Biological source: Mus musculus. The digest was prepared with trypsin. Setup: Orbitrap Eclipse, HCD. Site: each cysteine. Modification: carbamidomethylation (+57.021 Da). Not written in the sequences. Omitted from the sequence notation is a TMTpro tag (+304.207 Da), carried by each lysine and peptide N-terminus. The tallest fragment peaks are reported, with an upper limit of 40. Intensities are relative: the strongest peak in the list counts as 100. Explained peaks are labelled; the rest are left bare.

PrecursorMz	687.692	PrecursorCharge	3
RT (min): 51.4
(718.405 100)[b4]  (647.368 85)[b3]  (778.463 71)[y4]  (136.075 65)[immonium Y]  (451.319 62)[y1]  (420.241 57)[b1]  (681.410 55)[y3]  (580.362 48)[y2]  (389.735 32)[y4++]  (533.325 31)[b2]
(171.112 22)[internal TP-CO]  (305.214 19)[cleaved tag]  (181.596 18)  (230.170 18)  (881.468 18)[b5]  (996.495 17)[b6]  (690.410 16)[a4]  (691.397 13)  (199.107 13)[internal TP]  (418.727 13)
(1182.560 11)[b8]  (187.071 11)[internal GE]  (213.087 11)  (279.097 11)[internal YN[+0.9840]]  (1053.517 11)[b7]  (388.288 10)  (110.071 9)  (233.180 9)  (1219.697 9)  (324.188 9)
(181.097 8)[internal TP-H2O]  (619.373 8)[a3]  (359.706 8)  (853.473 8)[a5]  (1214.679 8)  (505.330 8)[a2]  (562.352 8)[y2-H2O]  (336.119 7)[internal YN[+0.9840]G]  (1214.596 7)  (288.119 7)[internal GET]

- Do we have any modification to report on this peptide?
  The answer is yes: deamidation on N6.

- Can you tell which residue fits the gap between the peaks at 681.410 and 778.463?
  Spacing 97.053 -> proline (P), residue mass 97.053.

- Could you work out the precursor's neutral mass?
  A neutral mass of 2060.054 Da follows from (m/z − 1.00728) × 3.

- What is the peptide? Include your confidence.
  DINAYN[+0.9840]GETPTEK
ID confidence: very strong, 99%